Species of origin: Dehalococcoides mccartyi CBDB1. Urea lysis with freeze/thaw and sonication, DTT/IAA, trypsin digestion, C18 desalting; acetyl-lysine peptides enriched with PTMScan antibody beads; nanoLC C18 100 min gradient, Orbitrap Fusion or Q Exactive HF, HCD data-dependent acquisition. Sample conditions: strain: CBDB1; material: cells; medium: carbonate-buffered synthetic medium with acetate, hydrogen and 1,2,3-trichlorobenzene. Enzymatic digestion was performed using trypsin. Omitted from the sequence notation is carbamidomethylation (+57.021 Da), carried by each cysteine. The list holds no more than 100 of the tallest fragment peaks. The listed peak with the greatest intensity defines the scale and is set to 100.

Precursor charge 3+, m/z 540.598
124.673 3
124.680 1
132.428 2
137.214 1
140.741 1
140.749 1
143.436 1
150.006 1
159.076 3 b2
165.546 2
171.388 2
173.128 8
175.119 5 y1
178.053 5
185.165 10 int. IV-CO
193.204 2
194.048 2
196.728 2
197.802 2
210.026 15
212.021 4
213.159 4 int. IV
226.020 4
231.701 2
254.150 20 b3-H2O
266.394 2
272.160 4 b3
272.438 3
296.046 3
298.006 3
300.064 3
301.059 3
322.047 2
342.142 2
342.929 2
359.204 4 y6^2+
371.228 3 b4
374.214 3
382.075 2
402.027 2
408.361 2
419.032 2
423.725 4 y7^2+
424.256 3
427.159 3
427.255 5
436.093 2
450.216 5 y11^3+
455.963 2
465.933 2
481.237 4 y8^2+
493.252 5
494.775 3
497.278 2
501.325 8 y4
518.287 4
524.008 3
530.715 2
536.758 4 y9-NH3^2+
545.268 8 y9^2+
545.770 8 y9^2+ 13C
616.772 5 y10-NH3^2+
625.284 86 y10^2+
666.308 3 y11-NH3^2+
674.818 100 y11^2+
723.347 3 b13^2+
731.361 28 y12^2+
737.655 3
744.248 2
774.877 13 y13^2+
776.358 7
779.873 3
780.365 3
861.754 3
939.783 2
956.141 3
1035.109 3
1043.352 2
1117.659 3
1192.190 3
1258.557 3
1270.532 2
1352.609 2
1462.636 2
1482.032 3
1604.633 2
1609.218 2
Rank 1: ASIVCQDETDRGIR
Conf.: 99%
Mods: only the fixed ones; Formula: C64H110N22O25S; Calculated monoisotopic mass: 1618.7733 Da; Bonds covered: 10 of 13; Species: Dehalococcoides mccartyi; Measured neutral mass: 1618.772 Da; Order not shown by the fragments: T9-D10, R11-I13